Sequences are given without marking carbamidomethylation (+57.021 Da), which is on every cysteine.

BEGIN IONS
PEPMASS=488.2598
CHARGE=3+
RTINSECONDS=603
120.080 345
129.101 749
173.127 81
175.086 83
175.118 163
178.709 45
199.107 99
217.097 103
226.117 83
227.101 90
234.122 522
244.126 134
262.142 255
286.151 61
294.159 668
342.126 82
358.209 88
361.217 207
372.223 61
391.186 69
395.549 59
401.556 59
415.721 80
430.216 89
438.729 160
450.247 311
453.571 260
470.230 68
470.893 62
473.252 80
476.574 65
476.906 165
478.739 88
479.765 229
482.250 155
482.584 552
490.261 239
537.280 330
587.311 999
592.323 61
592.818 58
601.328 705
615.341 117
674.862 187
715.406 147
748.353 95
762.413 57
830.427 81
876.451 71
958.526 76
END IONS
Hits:
1. NFKDKDKPESVR, very strong, 99%
Precursor error: -0.0 ppm | Backbone bonds with an ion: 10 of 11 | Protein: T-complex protein 1 subunit delta (cct-4, P47208) | Residues: 22-33 | Taxon: Caenorhabditis elegans | Measured neutral mass: 1461.758 Da | Order not shown by the fragments: S10-V11
Fragment annotation: 120.080 [imm(F)], 175.118 [y1], 199.107 [int PE-CO], 227.101 [int PE], 234.122 [a2], 244.126 [int KD], 294.159 [y5 2+], 358.209 [y6 2+], 361.217 [y3], 372.223 [int KDK], 415.721 [y7 2+], 430.216 [b7-NH3 2+], 438.729 [b7 2+], 478.739 [b8-NH3 2+], 479.765 [y8 2+], 482.250 [p-H2O 3+], 482.584 [p-NH3 3+], 490.261 [y4], 537.280 [y9 2+], 587.311 [y5], 592.323 [y10-H2O 2+], 592.818 [y10-NH3 2+], 601.328 [y10 2+], 674.862 [y11 2+], 715.406 [y6], 748.353 [b6], 830.427 [y7], 876.451 [b7], 958.526 [y8]

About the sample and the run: Species: Caenorhabditis elegans. Conditions of this sample: material: embryos; treatment: heat stress (26 °C); extract: GFP-Trap immunoprecipitation. Digestion: trypsin. Fragmentation was carried out by HCD, with Orbitrap Exploris 480 as the instrument.